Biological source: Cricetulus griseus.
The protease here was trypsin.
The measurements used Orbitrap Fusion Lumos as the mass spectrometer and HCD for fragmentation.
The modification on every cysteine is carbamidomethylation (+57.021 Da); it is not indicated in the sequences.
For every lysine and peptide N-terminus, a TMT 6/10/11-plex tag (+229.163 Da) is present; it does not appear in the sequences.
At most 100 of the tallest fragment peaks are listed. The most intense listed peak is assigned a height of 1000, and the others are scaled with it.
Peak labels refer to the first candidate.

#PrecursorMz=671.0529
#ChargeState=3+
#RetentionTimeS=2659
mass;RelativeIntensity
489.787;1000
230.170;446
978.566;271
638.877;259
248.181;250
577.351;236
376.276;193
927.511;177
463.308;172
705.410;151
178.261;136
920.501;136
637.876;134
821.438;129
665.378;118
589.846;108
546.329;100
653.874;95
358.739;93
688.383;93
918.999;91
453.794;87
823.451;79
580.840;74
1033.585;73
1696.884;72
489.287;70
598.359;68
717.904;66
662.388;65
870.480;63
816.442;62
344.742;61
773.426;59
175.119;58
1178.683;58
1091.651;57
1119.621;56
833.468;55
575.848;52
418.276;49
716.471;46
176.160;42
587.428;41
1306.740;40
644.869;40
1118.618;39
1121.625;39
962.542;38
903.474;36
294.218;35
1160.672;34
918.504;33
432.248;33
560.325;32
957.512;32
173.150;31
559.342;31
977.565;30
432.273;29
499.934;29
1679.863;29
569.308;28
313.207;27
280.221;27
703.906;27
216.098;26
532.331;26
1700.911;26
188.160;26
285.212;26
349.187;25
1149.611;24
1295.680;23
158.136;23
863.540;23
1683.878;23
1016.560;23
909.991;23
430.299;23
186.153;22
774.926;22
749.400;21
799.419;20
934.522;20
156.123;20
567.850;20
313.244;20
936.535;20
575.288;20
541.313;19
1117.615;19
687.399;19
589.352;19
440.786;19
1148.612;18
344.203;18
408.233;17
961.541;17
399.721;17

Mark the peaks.
376.276 [y1], 463.308 [y2], 577.351 [y3], 705.410 [y4], 833.468 [y5], 920.501 [y6], 1033.585 [y7], 1148.612 [y8], 1295.680 [y9], 587.428 [b1], 294.218 [b1++], 716.471 [b2], 358.739 [b2++], 863.540 [b3], 432.273 [b3++], 978.566 [b4], 489.787 [b4++], 1091.651 [b5], 546.329 [b5++], 1178.683 [b6], 589.846 [b6++], 1306.740 [b7], 653.874 [b7++], 717.904 [b8++], 774.926 [b9++], 559.342 [y3-H2O], 560.325 [y3-NH3], 687.399 [y4-H2O], 688.383 [y4-NH3], 344.203 [y4-H2O++], 816.442 [y5-NH3], 408.233 [y5-H2O++], 903.474 [y6-NH3], 1016.560 [y7-NH3], 961.541 [b4-NH3], 1160.672 [b6-H2O], 580.840 [b6-H2O++], 644.869 [b7-H2O++], 665.378 [precursor-NH3+++], 216.098 [int SQ], 230.170 [intact tag], 1149.611 [y8 iso1]

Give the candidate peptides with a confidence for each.
1. KEFDISQQNSK, 0.99

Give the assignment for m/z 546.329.
You are looking at b5++ at m/z 546.329, which corresponds to the first 5 residues (KEFDI), charge 2+.

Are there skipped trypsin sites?
1, namely after K1.